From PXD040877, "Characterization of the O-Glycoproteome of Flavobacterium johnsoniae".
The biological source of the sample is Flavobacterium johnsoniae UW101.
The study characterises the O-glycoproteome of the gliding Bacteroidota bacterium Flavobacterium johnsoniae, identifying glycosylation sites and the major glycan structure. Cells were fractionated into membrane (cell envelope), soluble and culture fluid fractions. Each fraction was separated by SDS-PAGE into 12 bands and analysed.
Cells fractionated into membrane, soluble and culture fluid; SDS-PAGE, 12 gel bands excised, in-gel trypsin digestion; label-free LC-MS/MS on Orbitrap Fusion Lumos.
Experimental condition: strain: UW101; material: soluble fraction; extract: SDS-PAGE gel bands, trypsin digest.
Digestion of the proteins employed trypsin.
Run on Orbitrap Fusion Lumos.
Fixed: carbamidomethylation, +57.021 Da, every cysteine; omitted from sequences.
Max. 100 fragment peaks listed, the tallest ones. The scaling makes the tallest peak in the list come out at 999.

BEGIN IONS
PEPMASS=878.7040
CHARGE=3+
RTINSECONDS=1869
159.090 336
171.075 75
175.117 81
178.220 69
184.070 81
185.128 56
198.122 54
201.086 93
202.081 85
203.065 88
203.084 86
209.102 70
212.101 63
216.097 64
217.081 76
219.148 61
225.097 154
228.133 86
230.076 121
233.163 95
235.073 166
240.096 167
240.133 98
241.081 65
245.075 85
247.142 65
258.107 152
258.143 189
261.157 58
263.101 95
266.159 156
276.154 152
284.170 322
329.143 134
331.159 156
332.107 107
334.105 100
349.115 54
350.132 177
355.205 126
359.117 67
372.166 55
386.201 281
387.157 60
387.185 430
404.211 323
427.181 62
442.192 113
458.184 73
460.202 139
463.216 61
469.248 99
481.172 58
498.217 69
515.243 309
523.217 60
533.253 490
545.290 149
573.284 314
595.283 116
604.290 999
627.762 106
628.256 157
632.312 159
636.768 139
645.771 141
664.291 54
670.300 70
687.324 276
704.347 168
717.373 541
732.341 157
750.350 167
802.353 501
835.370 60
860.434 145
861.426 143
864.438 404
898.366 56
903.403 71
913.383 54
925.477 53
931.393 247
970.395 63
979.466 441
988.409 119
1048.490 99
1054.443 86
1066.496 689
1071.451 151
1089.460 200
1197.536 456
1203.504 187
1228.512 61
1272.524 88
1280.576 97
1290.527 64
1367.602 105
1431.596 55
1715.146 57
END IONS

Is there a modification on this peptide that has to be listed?
Yes, list oxidation on M13.

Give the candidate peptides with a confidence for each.
KSDEINDEGTNSM[Oxidation]MSDFIAEQEK [confident, 98%]

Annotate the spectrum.
y5 604.29, y9 1066.50, y6 717.37, b7 802.35, y4 533.25, y10 1197.54, y8 979.47, y3-17 387.19, y7 864.44, y3 404.21, b5 573.28, y4-18 515.24, y3-18 386.20, b6 687.32, b8 931.39, b10 1089.46, y2-18 258.14, b11 1203.50, internal SDF 350.13, internal EQ-18 240.10, internal SM[Oxidation] 235.07, b3 331.16, y2 276.15, internal EQ 258.11, b10-18 1071.45, a5 545.29, b12(2+) 645.77, b12-18(2+) 636.77, b4 460.20, internal AEQ 329.14, internal ND 230.08, b9 988.41, b4-18 442.19, internal SDE 332.11, y12-64 1367.60, internal MSD 334.11, y9-18 1048.49, y11-64 1280.58, internal FI-28 233.16, internal DF 263.10, internal AE 201.09, b12-18 1272.52, internal SD 203.07, internal IN 228.13, internal NS 202.08, internal DE 245.08, internal NS-18 184.07, internal DE-28 217.08, internal AEQE 458.18, a8 903.40, b6-17 670.30, internal NDE 359.12, internal TN 216.10, b12 1290.53, internal SDFI 463.22, internal FI 261.16, internal MSDF 481.17, internal IA 185.13, y12 1431.60, b2-18 198.12, internal NSM[Oxidation] 349.12, b8-18 913.38

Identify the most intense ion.
The ion y5 accounts for m/z 604.290: the last 5 residues (AEQEK), charge 1+.

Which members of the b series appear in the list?
b3, b4, b5, b6, b7, b8, b9, b10, b11 and b12.